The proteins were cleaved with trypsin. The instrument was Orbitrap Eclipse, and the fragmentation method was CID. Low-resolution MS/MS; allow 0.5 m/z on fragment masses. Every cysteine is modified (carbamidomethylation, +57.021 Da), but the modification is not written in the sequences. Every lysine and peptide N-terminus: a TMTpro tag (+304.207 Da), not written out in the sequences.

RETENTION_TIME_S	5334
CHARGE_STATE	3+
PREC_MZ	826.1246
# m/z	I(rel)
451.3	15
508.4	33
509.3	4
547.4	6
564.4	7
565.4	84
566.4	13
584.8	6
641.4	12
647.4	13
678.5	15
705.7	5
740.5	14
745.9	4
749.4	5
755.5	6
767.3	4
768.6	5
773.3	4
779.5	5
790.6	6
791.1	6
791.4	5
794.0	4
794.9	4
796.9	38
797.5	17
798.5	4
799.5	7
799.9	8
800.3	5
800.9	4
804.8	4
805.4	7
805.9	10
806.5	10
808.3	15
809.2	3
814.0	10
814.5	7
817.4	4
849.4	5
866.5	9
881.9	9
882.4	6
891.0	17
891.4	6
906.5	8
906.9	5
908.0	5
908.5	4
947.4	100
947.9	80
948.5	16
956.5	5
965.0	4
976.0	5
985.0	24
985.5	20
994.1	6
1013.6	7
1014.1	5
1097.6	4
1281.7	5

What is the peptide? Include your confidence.
GTYCTPIAIESISTLGGK [almost certain, 99%]

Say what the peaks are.
y1 at 451.3, y2 at 508.4, y3 at 565.4, y4 at 678.5, y5 at 779.5, y6 at 866.5, b7 at 1097.6, b9 at 1281.7, b9 2+ at 641.4, b11 2+ at 749.4, b12 2+ at 805.9, b16 2+ at 985.0, b17 2+ at 1013.6, y3-H2O at 547.4, b11-H2O 2+ at 740.5, b12-H2O 2+ at 796.9, b14-H2O 2+ at 891.0, b15-H2O 2+ at 947.4, y2 isotope at 509.3, y3 isotope at 566.4

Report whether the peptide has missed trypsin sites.
None present.

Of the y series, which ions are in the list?
y1, y2, y3, y4, y5 and y6.

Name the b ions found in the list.
b7, b9, b11, b12, b16 and b17.

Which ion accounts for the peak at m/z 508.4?
The peak at m/z 508.4 is the ion y2, which here means the last 2 residues (GK), charge 1+.